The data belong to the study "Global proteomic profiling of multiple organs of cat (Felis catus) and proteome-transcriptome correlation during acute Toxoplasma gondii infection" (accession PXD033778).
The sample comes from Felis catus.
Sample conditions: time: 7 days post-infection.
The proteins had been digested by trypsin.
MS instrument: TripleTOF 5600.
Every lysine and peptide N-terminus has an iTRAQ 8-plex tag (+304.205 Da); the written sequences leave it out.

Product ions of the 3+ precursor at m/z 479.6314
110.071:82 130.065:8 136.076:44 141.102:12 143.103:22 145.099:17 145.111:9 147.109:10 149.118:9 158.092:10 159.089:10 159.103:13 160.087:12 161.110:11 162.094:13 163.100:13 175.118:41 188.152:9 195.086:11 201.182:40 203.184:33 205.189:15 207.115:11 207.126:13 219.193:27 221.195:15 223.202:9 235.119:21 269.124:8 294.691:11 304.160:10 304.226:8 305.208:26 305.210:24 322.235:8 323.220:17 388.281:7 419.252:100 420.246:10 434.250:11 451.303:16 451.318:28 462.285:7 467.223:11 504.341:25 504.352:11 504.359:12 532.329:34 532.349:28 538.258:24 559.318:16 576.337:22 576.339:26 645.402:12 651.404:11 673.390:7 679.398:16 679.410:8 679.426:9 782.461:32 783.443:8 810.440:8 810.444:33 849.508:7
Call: NLFLGHK, probability 98%
Modified residues: only the fixed ones; Elemental formula: C53[13C]14H109N17[15N]2O15; Calculated monoisotopic mass: 1435.8761 Da; Matched intensity: 28%; Bonds covered: 6 of 6; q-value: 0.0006; Measured neutral mass: 1435.872 Da; Order taken from the database: none
Marked peaks: 451.318 y1, 294.691 y2^2, 645.402 y3, 419.252 b1, 532.349 b2, 679.410 b3, 849.508 b5, 504.341 a2, 651.404 a3, 110.071 H immonium, 305.210 cleaved tag